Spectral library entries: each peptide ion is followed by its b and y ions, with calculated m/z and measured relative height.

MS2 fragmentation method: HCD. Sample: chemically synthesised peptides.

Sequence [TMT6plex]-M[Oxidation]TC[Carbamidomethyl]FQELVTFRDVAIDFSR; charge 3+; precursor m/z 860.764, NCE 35
175.119,0.370 = y(1)
262.151,0.040 = y(2)
377.206,0.040 = b(1)
409.219,1.000 = y(3)
478.253,0.020 = b(2)
524.246,0.060 = y(4)
539.786,0.020 = y(9)(2+)
613.320,0.030 = y(10)(2+)
637.330,0.050 = y(5)
638.284,0.050 = b(3)
708.367,0.100 = y(6)
713.378,0.020 = y(12)(2+)
769.920,0.180 = y(13)(2+)
807.436,0.280 = y(7)
834.441,0.090 = y(14)(2+)
887.429,0.050 = b(12)(2+)
898.471,0.020 = y(15)(2+)
922.463,0.140 = y(8)
972.005,0.090 = y(16)(2+)
972.481,0.090 = b(14)(2+)
1042.453,0.070 = b(6)
1052.020,0.320 = y(17)(2+)
1078.564,0.020 = y(9)
1086.537,0.130 = b(16)(2+)
1102.544,0.160 = y(18)(2+)
1155.538,0.060 = b(7)

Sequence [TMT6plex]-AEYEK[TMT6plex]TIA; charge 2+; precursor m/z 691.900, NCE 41
301.207,0.480 = b(1)
430.250,0.930 = b(2)
540.310,0.450 = b(5)(2+)
590.834,0.500 = b(6)(2+)
593.313,0.570 = b(3)
647.376,0.150 = b(7)(2+)
661.445,0.430 = y(4)
722.356,1.000 = b(4)
790.487,0.230 = y(5)
953.551,0.360 = y(6)
1082.593,0.270 = y(7)

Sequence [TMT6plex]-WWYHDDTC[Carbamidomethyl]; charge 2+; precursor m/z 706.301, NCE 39
179.048,0.370 = y(1)
280.096,0.160 = y(2)
416.250,0.730 = b(1)
451.729,0.120 = b(4)(2+)
509.243,0.270 = b(5)(2+)
566.756,0.310 = b(6)(2+)
602.329,1.000 = b(2)
617.280,0.010 = b(7)(2+)
647.209,0.090 = y(5)
765.392,1.000 = b(3)
810.272,0.020 = y(6)
902.451,0.040 = b(4)
996.352,0.010 = y(7)
1017.478,0.040 = b(5)
1132.505,0.040 = b(6)

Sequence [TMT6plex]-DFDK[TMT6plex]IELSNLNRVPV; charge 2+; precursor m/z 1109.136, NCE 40
215.139,0.750 = y(2)
345.197,0.860 = b(1)
470.309,0.230 = y(4)
607.292,1.000 = b(3)
660.384,0.180 = b(7)(2+)
697.436,0.140 = y(6)
703.900,0.320 = b(8)(2+)
760.922,0.500 = b(9)(2+)
805.993,0.510 = y(12)(2+)
817.464,0.250 = b(10)(2+)
874.485,0.430 = b(11)(2+)
898.510,0.260 = y(8)
937.041,0.280 = y(14)(2+)
952.536,0.350 = b(12)(2+)
964.550,0.420 = b(4)
1011.595,0.380 = y(9)
1077.635,0.190 = b(5)
1140.637,0.240 = y(10)
1206.677,0.230 = b(6)
1253.721,0.260 = y(11)
1610.979,0.230 = y(12)

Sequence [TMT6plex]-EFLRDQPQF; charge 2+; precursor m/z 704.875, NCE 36
166.086,0.111 = y(1)
294.145,0.121 = y(2)
359.213,0.364 = b(1)
388.237,0.081 = b(4)(2+)
391.198,0.424 = y(3)
445.750,1.000 = b(5)(2+)
506.281,0.434 = b(2)
509.780,0.455 = b(6)(2+)
519.256,0.061 = y(4)
558.306,0.212 = b(7)(2+)
619.365,0.354 = b(3)
775.466,0.091 = b(4)
790.384,0.081 = y(6)
890.493,0.697 = b(5)
903.468,0.232 = y(7)
1018.552,0.263 = b(6)
1050.537,0.697 = y(8)